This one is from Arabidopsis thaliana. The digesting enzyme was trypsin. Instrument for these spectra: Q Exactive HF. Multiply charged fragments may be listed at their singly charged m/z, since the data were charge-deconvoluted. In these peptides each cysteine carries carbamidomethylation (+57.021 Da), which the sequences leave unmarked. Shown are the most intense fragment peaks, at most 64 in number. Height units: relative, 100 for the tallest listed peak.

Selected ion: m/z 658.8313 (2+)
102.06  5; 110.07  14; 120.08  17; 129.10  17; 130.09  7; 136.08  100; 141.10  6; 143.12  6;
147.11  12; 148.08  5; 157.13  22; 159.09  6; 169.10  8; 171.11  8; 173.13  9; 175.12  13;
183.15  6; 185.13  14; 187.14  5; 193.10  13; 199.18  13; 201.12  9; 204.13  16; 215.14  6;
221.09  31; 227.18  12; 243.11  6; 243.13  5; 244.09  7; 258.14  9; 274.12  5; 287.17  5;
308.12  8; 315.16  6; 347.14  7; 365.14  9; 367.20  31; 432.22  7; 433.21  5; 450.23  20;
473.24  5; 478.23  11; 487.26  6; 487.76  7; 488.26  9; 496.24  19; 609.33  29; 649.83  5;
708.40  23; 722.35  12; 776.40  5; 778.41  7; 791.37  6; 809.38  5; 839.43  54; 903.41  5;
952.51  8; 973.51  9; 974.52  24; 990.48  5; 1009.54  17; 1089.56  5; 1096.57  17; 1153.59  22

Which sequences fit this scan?
YGSGIMVLEYGK
Estimated confidence: 99%

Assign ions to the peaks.
immonium E 102.06 | y1-H2O 129.10 | y1-NH3 130.09 | immonium Y 136.08 | int GI-CO 143.12 | y1 147.11 | int GI 171.11 | a2 193.10 | y2 204.13 | int LE-CO 215.14 | b2 221.09 | int LE 243.13 | int SGI 258.14 | b3 308.12 | int GSGI 315.16 | b4-H2O 347.14 | b4 365.14 | y3 367.20 | a5 450.23 | int MVLE 473.24 | b5 478.23 | y4 496.24 | y5 609.33 | p-H2O++ 649.83 | y6 708.40 | y7 839.43 | y8 952.51 | y9 1009.54 | y10 1096.57 | y11 1153.59

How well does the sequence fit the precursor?
A theoretical m/z of 658.8314 puts the error at -0.1 ppm.